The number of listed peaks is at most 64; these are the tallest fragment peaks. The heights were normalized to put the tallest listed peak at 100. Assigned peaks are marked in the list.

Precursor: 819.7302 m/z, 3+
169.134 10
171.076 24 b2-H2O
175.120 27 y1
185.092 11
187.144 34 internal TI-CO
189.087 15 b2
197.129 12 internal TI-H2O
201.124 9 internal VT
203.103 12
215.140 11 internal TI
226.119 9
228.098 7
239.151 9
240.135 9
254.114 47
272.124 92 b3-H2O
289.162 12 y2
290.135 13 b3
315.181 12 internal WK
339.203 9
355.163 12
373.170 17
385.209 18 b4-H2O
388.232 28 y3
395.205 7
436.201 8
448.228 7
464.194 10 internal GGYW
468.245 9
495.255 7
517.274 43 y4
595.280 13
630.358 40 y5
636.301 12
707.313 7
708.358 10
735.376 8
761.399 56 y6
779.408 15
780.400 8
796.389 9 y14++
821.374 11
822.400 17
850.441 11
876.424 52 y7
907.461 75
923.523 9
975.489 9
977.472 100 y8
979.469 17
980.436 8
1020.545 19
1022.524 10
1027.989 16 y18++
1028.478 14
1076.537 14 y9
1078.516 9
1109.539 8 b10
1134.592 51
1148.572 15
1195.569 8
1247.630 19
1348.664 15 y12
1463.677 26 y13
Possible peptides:
#1 STTIGGYWKDTGNVTDMLEVNR | confident, 99%
Modifications: none
Chemical formula: C105H165N29O37S
Theoretical neutral mass: 2456.1642 Da
Mass error: +1.9 ppm
Explained intensity: 55%
Backbone bonds with an ion: 15 of 21
Another precursor seems to contribute: TTSTINLGAALAEYGR [z=2] - b2 203.103 | y3 395.205 | y5 595.280 | y7 779.408 | y8 850.441 | y9 907.461 | y10 1020.545 | y11 1134.592

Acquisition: The sample derives from Streptomyces peucetius subsp. caesius. The proteins had been digested by trypsin. Run on Q Exactive HF, fragmented with HCD.